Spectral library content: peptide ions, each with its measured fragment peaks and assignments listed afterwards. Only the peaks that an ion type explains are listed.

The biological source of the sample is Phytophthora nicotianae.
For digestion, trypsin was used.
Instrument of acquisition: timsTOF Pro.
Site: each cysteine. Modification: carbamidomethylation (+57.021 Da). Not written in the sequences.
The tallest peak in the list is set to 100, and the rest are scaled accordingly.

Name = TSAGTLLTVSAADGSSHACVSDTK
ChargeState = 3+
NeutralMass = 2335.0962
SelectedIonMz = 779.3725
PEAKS
513.271: 3 <b6-H2O+>
531.283: 4 <b6+>
626.361: 4 <b7-H2O+>
644.364: 5 <b7+>
667.790: 2 <y13++>
703.311: 1 <y14++>
727.401: 3 <b8-H2O+>
745.416: 2 <b8+>
943.951: 1 <b20++>
1492.635: 16 <y15+>
1591.704: 18 <y16+>
1692.747: 20 <y17+>
1805.831: 29 <y18+>
1918.929: 18 <y19+>
2019.983: 10 <y20+>
2076.993: 27 <y21+>
2088.968: 2 <b22+>
2130.003: 7 <y22-H2O+>
2148.033: 18 <y22+>
2336.111: 100 <prec+>
$$$$
Confidence: 0.99

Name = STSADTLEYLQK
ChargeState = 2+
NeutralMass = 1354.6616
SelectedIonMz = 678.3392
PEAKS
375.153: 4 <int(TSAD)>
388.262: 13 <y3+>
545.221: 4 <b6-H2O+>
551.322: 23 <y4+>
563.233: 4 <b6+>
584.304: 5 <y10++>
625.818: 5 <y11-H2O++>
680.362: 65 <y5+>
793.444: 43 <y6+>
805.358: 8 <b8+>
876.490: 4 <y7-H2O+>
894.496: 74 <y7+>
968.440: 5 <b9+>
1009.518: 50 <y8+>
1080.560: 47 <y9+>
1149.572: 16 <y10-H2O+>
1167.589: 100 <y10+>
$$$$
Confidence: 0.99

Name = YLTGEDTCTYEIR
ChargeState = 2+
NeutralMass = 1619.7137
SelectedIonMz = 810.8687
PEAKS
277.156: 2 <b2+>
378.203: 5 <b3+>
417.241: 2 <y3+>
546.254: 1 <b5-H2O+>
564.269: 2 <b5+>
681.358: 3 <y5+>
720.327: 2 <y12-H2O++>
729.326: 6 <y12++>
841.390: 3 <y6+>
942.442: 3 <y7+>
1057.469: 9 <y8+>
1186.506: 3 <y9+>
1243.540: 7 <y10+>
1344.586: 41 <y11+>
1620.730: 100 <prec+>
$$$$
Confidence: 0.99